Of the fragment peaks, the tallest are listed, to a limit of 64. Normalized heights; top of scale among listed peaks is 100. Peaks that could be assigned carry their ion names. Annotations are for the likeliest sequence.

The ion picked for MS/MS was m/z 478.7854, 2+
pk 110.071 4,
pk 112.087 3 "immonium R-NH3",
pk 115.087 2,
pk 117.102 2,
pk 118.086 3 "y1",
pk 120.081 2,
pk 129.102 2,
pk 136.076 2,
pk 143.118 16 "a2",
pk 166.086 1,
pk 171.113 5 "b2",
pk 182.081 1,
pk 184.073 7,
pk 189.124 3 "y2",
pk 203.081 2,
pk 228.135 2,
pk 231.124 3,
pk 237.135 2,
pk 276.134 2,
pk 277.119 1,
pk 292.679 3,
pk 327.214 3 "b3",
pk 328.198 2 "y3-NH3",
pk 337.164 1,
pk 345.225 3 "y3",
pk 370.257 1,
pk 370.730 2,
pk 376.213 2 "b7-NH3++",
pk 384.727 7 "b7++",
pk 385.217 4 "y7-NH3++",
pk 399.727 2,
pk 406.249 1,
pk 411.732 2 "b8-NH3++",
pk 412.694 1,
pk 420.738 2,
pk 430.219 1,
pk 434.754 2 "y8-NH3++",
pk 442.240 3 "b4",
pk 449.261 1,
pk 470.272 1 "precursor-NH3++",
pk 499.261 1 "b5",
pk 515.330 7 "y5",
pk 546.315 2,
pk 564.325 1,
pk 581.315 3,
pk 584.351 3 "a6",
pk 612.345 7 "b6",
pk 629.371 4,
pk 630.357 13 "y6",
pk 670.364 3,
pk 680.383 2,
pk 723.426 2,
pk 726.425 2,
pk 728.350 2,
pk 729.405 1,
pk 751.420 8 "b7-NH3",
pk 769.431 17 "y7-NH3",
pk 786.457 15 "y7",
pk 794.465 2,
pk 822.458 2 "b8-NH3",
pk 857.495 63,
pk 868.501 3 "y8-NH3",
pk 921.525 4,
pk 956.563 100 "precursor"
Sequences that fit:
1. AVRDGLRAV (very high, 99%)
Mods: none
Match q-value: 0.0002
Source protein: T-complex protein 1 subunit zeta (CCT6A, P40227)
Residues: 390-398
Order not shown by the fragments: A1-V2

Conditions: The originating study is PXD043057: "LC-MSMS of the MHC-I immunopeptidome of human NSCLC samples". Sample from Homo sapiens. Sample conditions: material: lung tumor tissue; clinical group: non-small cell lung carcinoma; extract: MHC class I immunoprecipitation (W6/32), eluted peptides. Measurement was carried out with no protease digestion. Instrument of acquisition: orbitrap.